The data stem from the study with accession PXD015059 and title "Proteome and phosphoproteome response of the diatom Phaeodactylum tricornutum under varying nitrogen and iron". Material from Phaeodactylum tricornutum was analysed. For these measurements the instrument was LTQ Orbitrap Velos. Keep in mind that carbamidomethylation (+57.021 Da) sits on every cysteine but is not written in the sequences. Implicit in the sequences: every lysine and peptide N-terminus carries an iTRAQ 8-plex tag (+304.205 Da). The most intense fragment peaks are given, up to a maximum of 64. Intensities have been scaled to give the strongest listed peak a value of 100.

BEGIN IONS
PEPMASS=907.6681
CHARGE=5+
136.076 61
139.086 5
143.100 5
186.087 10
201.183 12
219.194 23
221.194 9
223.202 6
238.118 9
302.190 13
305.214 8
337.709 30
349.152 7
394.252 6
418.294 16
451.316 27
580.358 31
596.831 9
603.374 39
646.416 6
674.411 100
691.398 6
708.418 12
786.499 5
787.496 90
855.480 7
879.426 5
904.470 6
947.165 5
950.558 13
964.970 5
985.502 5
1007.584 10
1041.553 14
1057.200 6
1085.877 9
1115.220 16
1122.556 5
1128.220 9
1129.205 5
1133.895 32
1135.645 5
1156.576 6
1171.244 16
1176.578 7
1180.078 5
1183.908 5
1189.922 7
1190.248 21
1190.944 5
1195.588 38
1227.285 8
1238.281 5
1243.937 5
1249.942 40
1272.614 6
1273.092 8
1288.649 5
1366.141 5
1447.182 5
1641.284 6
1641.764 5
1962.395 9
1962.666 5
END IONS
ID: no peptide assigned
Measured neutral mass: 4533.304 Da